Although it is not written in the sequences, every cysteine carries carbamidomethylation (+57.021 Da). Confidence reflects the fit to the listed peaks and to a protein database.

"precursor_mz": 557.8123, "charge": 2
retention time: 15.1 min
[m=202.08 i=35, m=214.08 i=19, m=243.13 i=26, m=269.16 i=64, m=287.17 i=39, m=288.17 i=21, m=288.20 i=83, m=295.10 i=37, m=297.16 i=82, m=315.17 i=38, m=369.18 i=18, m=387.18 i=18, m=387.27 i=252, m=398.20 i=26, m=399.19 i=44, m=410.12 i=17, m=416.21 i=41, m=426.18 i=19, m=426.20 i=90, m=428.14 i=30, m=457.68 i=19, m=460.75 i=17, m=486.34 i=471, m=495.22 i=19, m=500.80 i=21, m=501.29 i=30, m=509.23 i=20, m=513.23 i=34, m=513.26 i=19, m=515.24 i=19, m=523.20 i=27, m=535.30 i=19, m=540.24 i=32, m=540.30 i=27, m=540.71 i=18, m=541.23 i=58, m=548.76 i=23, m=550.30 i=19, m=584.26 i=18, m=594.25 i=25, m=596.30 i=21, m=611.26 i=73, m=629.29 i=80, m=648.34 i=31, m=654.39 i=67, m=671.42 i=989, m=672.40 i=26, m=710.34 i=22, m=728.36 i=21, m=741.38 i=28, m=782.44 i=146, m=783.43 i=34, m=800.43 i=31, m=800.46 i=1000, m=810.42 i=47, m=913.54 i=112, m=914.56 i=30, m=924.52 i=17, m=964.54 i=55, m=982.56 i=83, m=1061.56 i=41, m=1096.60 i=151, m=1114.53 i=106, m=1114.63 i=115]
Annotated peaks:
* 288.20 = y2 +IR
* 387.27 = y3 +V
* 486.34 = y4 +V
* 671.42 = y6 +NA
* 800.46 = y7 +E
* 913.54 = y8 +L
* 500.80 = y9 2+ +S
* 202.08 = b3 +GGS
* 315.17 = b4 +L
* 629.29 = b7 +ENA
* 728.36 = b8 +V
* 654.39 = y6-NH3
* 782.44 = y7-H2O
* 783.43 = y7-NH3
* 982.56 = y9-H2O
* 297.16 = b4-H2O
* 426.20 = b5-H2O
* 540.24 = b6-H2O
* 541.23 = b6-NH3
* 710.34 = b8-H2O
* 287.17 = a4
* 1114.63 = p
* 243.13 = int LE
Rank 1: GGSLENAVVIR (0.99)
Modified residues: none; Chemical formula: C47H83N15O16; Calculated mass: 1113.6142 Da; Explained intensity: 74%; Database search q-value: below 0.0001; Source protein: Multifunctional fusion protein (lpxC, B2UNL5); Residues: 208-218; Taxon: Akkermansia muciniphila; Neutral mass: 1113.610 Da; Residues the ladder does not order: N6-A7, I10-R11

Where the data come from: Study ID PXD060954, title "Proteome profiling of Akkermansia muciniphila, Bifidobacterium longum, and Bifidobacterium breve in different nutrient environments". The analysed material came from Akkermansia muciniphila ATCC BAA-835. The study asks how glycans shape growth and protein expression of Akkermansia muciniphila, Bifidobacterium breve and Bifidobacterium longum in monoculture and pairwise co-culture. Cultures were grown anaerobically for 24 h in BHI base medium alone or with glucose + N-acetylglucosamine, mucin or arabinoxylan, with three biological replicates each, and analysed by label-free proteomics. The sample: strain: ATCC BAA-835; treatment: monoculture; medium: BHI base medium; material: cell pellet; time: 24 h. Digestion of the proteins employed trypsin. Instrument | timsTOF Pro.